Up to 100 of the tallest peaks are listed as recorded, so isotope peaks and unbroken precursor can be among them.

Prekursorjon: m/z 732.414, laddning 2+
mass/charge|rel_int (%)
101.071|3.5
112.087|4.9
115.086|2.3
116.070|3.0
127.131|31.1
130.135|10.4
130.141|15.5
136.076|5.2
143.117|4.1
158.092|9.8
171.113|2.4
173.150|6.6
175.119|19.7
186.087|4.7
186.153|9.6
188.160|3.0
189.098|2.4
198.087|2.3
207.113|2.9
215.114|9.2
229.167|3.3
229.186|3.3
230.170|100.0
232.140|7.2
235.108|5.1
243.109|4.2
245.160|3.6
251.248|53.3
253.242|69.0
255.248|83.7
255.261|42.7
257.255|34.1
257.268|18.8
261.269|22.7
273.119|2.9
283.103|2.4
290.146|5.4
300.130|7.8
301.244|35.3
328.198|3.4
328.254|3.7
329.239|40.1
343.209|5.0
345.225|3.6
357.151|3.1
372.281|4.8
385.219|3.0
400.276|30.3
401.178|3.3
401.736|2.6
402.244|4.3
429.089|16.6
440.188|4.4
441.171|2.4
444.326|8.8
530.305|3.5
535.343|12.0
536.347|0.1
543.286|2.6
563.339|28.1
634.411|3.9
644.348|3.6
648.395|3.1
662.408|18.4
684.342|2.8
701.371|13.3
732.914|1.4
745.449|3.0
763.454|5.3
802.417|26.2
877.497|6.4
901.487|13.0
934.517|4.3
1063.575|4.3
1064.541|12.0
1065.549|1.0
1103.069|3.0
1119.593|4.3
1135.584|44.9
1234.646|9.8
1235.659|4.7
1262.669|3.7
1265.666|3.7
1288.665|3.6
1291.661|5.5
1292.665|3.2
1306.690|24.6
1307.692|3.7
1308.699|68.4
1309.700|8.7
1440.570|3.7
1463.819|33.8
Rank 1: [TMT6plex]-VAYVTGGGQGIGR [99%]
Mods: a TMT 6/10/11-plex tag on the N-terminus; Chemical formula: C61[13C]4H107N18[15N]O19; Monoisotopic mass: 1462.8095 Da; Cleavages seen: 12 of 12; Stretches of unproven order: none
Assignments:
  175.119 y1
  232.140 y2
  345.225 y3
  402.244 y4
  530.305 y5
  644.348 y7
  701.371 y8
  802.417 y9
  901.487 y10
  1064.541 y11
  1135.584 y12
  329.239 b1
  400.276 b2
  563.339 b3
  662.408 b4
  763.454 b5
  877.497 b7
  934.517 b8
  1119.593 b10
  158.092 y1-NH3
  215.114 y2-NH3
  328.198 y3-NH3
  385.219 y4-NH3
  684.342 y8-NH3
  745.449 b5-H2O
  301.244 a1
  372.281 a2
  535.343 a3
  634.411 a4
  1463.819 precursor
  243.109 int GGQ
  273.119 int TGGG
  300.130 int GGGQ
  101.071 imm Q
  112.087 imm R-NH3
  136.076 imm Y
  230.170 whole tag
  127.131 tag reporter
  130.135 tag reporter
  130.141 tag reporter
  536.347 a3 isotope
  1065.549 y11 isotope

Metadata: Sample: Cyprinodon variegatus. Sample conditions: run type: fraction series; material: liver; sex: male; TMT mix: 5 ethinyl estradiol 100 ng/L pools and 5 solvent control (DMSO) pools; time: 7 days exposure. enzyme=trypsin. Spectra from LTQ Orbitrap Elite.